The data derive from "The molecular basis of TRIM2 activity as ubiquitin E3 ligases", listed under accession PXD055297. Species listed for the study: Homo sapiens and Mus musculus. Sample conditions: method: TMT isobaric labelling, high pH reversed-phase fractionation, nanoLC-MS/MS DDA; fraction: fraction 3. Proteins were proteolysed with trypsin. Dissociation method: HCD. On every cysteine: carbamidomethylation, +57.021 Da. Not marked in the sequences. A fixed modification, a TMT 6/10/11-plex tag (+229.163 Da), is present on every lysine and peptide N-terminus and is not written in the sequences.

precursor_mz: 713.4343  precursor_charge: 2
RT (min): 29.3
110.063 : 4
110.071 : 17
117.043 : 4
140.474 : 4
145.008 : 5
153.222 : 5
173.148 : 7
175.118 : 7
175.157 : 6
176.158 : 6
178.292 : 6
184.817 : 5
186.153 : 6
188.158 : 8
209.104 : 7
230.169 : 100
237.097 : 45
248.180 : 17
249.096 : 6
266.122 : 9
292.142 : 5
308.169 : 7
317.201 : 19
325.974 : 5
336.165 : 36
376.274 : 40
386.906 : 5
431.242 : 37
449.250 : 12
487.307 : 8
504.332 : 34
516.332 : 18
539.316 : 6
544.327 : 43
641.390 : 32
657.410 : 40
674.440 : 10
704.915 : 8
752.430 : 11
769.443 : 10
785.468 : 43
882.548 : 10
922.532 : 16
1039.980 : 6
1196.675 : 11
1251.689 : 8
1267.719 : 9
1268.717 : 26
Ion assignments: y(1) +K 376.274, y(2) +Q 504.332, y(3) +H 641.390, y(4) +Q 769.443, b(1) +S 317.201, b(2) +N 431.242, b(3) +L 544.327, b(4) +L 657.410, b(5) +Q 785.468, b(6) +H 922.532, y(2)-NH3 487.307, a(3) 516.332, p-NH3(2+) 704.915, QH internal 266.122, imm(H) 110.071, whole tag 230.169
Top hit: SNLLQHQK
Probability: 65%
Other possibilities: SNLIQHQK, probability 30%
Leucine and isoleucine cannot be told apart here.